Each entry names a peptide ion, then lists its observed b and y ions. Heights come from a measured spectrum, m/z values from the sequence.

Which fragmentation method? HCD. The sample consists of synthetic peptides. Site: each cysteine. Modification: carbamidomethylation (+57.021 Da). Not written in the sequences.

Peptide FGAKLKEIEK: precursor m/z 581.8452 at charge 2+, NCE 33
```
{147.11, 100} y(1)+;
{205.10, 35} b(2)+;
{276.16, 26} y(2)+;
{389.24, 15} y(3)+;
{404.23, 15} b(4)+;
{444.27, 21} b(8)++;
{479.80, 21} y(8)++;
{508.31, 59} y(9)++;
{517.31, 29} b(5)+;
{518.28, 22} y(4)+;
{645.41, 8} b(6)+;
{646.38, 40} y(5)+;
{759.46, 69} y(6)+;
{774.45, 25} b(7)+;
{887.53, 52} b(8)+;
{958.59, 13} y(8)+;
{1015.61, 18} y(9)+;
{1016.58, 31} b(9)+
```

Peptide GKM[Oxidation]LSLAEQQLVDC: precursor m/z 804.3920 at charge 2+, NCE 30
```
{179.05, 69} y(1)+;
{186.12, 8} b(2)+;
{294.08, 100} y(2)+;
{333.16, 3} b(3)+;
{393.14, 20} y(3)+;
{423.72, 2} b(8)++;
{446.24, 14} b(4)+;
{487.75, 6} b(9)++;
{506.23, 7} y(4)+;
{533.28, 10} b(5)+;
{551.78, 17} b(10)++;
{608.32, 12} b(11)++;
{634.29, 7} y(5)+;
{646.36, 13} b(6)+;
{657.86, 2} b(12)++;
{715.37, 2} b(13)++;
{717.40, 14} b(7)+;
{762.35, 4} y(6)+;
{846.44, 10} b(8)+;
{974.50, 11} b(9)+;
{1075.51, 2} y(9)+;
{1102.56, 18} b(10)+;
{1215.64, 19} b(11)+;
{1314.71, 17} b(12)+;
{1429.74, 5} b(13)+
```

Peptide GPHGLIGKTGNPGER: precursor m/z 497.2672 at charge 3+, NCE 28
```
{155.08, 10} b(2)+;
{175.12, 10} y(1)+;
{229.62, 15} y(4)++;
{292.14, 30} b(3)+;
{349.16, 10} b(4)+;
{361.18, 5} y(3)+;
{365.68, 5} y(7)++;
{380.73, 10} b(8)++;
{429.73, 10} y(8)++;
{431.25, 15} b(9)++;
{458.24, 100} y(4)+;
{459.76, 10} b(10)++;
{462.25, 15} b(5)+;
{514.78, 25} y(10)++;
{516.78, 10} b(11)++;
{571.32, 15} y(11)++;
{572.28, 15} y(5)+;
{575.33, 20} b(6)+;
{599.83, 100} y(12)++;
{629.30, 40} y(6)+;
{632.35, 15} b(7)+;
{668.36, 55} y(13)++;
{730.35, 50} y(7)+;
{760.45, 10} b(8)+;
{915.46, 10} y(9)+
```

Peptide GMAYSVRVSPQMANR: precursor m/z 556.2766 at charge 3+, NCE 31
```
{175.12, 4} y(1)+;
{189.07, 19} b(2)+;
{260.11, 8} b(3)+;
{358.68, 3} y(6)++;
{360.20, 2} y(3)+;
{491.24, 6} y(4)+;
{529.78, 2} y(9)++;
{579.31, 7} y(10)++;
{619.30, 3} y(5)+;
{622.83, 45} y(11)++;
{704.36, 58} y(12)++;
{716.35, 8} y(6)+;
{739.88, 100} y(13)++;
{803.38, 3} y(7)+;
{902.45, 2} y(8)+;
{951.47, 2} b(9)+
```